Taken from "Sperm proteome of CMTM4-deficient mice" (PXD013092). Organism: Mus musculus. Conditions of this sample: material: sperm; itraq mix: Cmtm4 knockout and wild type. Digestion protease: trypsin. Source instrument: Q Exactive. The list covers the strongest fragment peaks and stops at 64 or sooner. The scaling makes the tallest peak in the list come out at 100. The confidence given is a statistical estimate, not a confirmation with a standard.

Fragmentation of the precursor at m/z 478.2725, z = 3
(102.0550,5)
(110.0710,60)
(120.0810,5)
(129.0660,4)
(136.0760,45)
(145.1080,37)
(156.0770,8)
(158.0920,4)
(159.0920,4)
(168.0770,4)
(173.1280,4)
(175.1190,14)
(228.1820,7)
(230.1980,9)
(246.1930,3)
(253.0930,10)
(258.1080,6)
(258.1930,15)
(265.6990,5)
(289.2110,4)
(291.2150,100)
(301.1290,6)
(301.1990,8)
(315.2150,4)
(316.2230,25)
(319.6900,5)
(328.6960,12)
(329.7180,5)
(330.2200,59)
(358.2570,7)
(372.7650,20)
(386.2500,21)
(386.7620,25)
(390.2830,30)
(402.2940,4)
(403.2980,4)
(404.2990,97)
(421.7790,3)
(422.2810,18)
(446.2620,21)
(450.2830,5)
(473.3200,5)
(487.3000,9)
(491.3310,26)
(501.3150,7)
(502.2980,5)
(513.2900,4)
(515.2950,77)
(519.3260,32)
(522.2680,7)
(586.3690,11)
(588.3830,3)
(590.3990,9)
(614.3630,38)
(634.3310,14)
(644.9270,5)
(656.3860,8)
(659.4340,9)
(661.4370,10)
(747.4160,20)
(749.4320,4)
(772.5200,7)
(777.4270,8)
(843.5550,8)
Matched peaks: 291.2150: y1, 404.2990: y2, 515.2950: b4, 110.0710: imm(H), 136.0760: imm(Y), 614.3630: b5, 145.1080: intact tag, 519.3260: y3, 386.2500: b3, 258.1930: b1, 328.6960: y4++, 586.3690: a5, 253.0930: internal HN[Deamidated], 230.1980: a1, 487.3000: a4, 656.3860: y4, 777.4270: b6, 501.3150: y3-H2O, 358.2570: a3, 258.1080: internal GAE, 301.1290: internal YH, 102.0550: imm(E), 502.2980: y3-NH3, 129.0660: internal GA, 749.4320: a6, 315.2150: b2
Candidates:
1. [iTRAQ4plex]-IGAEVYHN[Deamidated]LK[iTRAQ4plex] - very high
Modifications: an iTRAQ 4-plex tag on the N-terminus, deamidation on N8 and an iTRAQ 4-plex tag on K10 | Molecular formula: C60[13C]6H105N15[15N]2O18 | Theoretical neutral mass: 1431.7965 Da | Bond coverage: 9 of 9 | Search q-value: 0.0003 | Observed mass: 1431.796 Da